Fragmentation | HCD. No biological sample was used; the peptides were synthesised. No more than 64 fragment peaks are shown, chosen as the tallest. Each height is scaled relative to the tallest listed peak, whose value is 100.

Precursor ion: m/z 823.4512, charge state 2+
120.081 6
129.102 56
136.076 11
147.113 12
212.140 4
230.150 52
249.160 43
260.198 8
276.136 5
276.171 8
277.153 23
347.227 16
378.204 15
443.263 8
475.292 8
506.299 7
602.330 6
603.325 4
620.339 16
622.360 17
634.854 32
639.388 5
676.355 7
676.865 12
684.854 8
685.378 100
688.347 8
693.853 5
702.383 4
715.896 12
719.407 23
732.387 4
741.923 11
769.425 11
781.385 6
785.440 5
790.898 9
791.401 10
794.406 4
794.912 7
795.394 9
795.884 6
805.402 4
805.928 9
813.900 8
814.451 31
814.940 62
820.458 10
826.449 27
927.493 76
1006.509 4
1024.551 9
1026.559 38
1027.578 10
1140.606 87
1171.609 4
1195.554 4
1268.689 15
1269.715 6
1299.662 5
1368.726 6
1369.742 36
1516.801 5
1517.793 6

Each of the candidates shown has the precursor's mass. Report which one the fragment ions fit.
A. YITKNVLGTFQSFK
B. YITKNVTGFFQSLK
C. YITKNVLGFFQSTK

Select B (YITKNVTGFFQSLK). Match counts for b and y ions: 15 for A, 25 for B and 14 for C.

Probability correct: 99%
Fragment assignments: y12 2+ (685.378) | y10 (1140.606) | y8 (927.493) | parent-NH3 2+ (814.940) | y1-H2O (129.102) | int. TK (230.150) | a2 (249.160) | y9 (1026.559) | y12 (1369.742) | y11 2+ (634.854) | parent-H2O 2+ (814.451) | y7 (826.449) | b2 (277.153) | b6 (719.407) | y5 (622.360) | b5 (620.339) | y3 (347.227) | y11 (1268.689) | b3 (378.204) | y1 (147.113) | y12-NH3 2+ (676.865) | Imm-Y (136.076) | y6 (769.425) | y13 2+ (741.923) | b7 (820.458) | b9 (1024.551) | int. TKNV (443.263) | y4 (475.292) | y2 (260.198) | b12-H2O 2+ (684.854) | b4 (506.299) | b5-H2O (602.330) | Imm-F (120.081) | b11 (1299.662) | b12 2+ (693.853) | int. FQ (276.136) | int. TK-H2O (212.140) | b6-NH3 (702.383) | b10 (1171.609) | b5-NH3 (603.325)